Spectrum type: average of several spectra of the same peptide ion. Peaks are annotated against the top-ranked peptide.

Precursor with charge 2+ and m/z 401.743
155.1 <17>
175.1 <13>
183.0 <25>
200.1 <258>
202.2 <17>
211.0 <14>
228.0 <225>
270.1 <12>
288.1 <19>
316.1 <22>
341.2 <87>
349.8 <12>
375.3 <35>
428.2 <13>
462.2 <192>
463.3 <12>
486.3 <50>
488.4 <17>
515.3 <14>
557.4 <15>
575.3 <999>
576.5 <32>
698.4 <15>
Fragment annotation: y1 175.1, y3 375.3, y4 462.2, y5 575.3, b2 228.0, b3 341.2, b4 428.2, a2 200.1, y4 isotope 463.3
Peptide matches:
* NILSSIR (50%)
* NLLSSLR (50%)
These differ only by I and L, which have the same mass.

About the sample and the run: The sample was obtained from Schizosaccharomyces pombe. How were the ions fragmented? By CID. Fragment m/z values are accurate only to about 0.5.